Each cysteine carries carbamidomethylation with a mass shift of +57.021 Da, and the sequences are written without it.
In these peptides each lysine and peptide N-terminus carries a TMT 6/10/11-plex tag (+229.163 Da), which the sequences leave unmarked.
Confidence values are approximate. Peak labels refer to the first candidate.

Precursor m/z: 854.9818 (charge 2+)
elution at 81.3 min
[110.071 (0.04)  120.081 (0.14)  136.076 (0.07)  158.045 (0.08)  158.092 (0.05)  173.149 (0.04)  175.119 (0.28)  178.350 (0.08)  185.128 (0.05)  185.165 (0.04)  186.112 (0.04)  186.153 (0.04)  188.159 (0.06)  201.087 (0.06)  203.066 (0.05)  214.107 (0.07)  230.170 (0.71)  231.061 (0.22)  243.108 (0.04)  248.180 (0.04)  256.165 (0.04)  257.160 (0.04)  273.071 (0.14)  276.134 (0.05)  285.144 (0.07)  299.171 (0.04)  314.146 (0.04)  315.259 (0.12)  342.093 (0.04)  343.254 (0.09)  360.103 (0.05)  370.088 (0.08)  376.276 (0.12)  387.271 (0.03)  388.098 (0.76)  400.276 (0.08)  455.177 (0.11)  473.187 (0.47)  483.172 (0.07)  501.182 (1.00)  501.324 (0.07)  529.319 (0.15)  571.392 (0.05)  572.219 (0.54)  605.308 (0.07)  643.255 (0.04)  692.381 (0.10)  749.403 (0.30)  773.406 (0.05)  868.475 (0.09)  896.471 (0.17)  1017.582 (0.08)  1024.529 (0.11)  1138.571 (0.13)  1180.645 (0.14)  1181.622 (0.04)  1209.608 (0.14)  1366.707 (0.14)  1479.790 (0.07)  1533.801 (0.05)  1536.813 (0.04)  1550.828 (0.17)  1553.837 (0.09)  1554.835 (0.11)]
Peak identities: 120.081 is Imm-F, 136.076 is Imm-Y, 158.092 is y1-17, 175.119 is y1, 230.170 is whole tag, 257.160 is y2-17, 299.171 is int. NAI, 314.146 is int. QNA, 315.259 is a1, 343.254 is b1, 387.271 is y3, 400.276 is b2, 501.324 is a3, 529.319 is b3, 571.392 is y5, 692.381 is b4, 749.403 is b5, 868.475 is a6, 896.471 is b6, 1017.582 is y9, 1024.529 is b7, 1138.571 is b8, 1180.645 is y10, 1181.622 is a9, 1209.608 is b9, 1366.707 is y12
Leading candidate: LGEYGFQNAILVR
Confidence: 70%
Other candidates: LGEYGFQNALIVR (25%)
These differ only by I and L, which have the same mass.
Neutral mass: 1707.949 Da

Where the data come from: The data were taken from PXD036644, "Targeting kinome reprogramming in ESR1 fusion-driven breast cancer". Species in the dataset: Homo sapiens and Mus musculus. Experimental condition: material: patient-derived xenograft tumor; clinical group: ER-positive breast cancer; fraction: 05. Digestion of the proteins employed trypsin. How were the spectra acquired? On LTQ Orbitrap, using HCD.